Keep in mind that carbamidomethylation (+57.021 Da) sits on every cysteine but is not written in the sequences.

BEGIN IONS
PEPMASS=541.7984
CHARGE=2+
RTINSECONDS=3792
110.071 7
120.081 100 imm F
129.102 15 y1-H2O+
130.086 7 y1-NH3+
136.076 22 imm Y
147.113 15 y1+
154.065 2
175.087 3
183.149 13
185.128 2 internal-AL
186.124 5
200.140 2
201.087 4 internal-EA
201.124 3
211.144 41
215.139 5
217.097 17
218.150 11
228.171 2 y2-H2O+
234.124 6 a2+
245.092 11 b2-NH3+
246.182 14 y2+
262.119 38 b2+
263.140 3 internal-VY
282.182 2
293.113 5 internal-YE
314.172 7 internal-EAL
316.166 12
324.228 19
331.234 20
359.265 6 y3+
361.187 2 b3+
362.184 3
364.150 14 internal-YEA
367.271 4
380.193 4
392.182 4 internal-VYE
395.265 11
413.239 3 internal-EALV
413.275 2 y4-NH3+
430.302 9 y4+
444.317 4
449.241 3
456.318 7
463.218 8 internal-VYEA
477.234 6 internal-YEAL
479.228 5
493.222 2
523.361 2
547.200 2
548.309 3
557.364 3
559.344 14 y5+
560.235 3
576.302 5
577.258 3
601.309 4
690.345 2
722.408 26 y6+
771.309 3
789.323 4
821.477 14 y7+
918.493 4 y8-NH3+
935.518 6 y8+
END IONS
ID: FNVYEALVK - 0.99
Modifications: none; Formula: C52H79N11O14; Monoisotopic mass: 1081.5808 Da; Error: +1.3 ppm; Intensity explained: 61%; Neutral mass: 1081.582 Da

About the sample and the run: The digesting enzyme was trypsin. Mass spectrometer Orbitrap Exploris 480, fragmentation HCD.